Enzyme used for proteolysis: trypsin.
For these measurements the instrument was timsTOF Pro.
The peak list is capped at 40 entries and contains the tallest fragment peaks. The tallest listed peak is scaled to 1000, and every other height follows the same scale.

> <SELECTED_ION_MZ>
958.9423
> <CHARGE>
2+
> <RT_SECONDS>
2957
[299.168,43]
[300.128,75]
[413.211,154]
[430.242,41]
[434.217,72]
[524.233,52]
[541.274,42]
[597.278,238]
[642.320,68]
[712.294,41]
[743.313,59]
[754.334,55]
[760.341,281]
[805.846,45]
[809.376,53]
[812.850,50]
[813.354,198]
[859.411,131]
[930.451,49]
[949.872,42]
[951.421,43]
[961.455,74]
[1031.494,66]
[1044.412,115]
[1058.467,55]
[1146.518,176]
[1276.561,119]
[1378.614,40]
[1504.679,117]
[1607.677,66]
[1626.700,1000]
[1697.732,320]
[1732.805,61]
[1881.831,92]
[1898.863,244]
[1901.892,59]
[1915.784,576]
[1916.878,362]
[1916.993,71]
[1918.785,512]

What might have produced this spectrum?
GQNLQTEDTAVYYC(+57.02)VR
Conf.: 99%

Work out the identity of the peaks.
300.128 [b_3], 413.211 [b_4], 434.217 [y_3], 541.274 [b_5], 597.278 [y_4], 642.320 [b_6], 743.313 [y_5-NH3], 754.334 [b_7-NH3], 760.341 [y_5], 809.376 [y_13 2+], 859.411 [y_6], 930.451 [y_7], 1031.494 [y_8], 1058.467 [b_10], 1146.518 [y_9], 1504.679 [y_12], 1916.878 [precursor]

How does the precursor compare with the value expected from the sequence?
Against the calculated m/z of 958.9440, the error is -1.8 ppm.

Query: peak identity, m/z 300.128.
m/z 300.128 is assigned as b_3, that is, the first 3 residues (GQN), charge 1+.